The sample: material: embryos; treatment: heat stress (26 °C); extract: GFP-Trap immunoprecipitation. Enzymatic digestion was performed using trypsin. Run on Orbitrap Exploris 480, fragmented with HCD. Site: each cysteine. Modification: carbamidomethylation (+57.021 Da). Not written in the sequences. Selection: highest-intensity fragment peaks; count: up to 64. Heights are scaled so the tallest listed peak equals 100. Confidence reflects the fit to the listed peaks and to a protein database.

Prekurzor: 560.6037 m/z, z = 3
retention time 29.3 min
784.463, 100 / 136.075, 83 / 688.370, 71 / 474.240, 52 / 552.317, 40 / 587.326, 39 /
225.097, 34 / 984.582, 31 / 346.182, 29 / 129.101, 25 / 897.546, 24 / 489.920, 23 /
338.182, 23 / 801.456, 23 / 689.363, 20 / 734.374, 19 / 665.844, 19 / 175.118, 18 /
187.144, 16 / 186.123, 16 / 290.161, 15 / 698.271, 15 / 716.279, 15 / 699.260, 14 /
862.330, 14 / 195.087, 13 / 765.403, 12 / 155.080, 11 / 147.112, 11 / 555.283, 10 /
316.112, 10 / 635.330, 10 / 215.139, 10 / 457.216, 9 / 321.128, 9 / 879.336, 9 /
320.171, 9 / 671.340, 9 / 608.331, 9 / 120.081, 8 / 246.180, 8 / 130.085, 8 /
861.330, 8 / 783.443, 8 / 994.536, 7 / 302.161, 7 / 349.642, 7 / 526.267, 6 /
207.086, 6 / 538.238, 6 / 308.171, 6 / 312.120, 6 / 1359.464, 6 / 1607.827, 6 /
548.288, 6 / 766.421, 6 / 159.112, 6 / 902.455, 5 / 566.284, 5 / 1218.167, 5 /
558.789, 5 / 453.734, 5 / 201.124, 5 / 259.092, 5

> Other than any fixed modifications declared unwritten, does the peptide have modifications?
The answer is no.

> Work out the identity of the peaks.
- 136.075: imm(Y)
- 175.118: y1
- 312.120: b3-NH3
- 346.182: y3
- 457.216: y4-NH3
- 474.240: y4
- 587.326: y5
- 671.340: y6-NH3
- 688.370: y6
- 698.271: b7-H2O
- 699.260: b7-NH3
- 716.279: b7
- 783.443: y7-H2O
- 801.456: y7
- 861.330: b8-H2O
- 879.336: b8

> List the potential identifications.
1. QAEENSGYLTLQGNR (0.99)

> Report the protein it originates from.
Dual specificity mitogen-activated protein kinase kinase mek-1 (mek-1, Q21307), residues 50 to 64.

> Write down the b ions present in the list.
b7 and b8.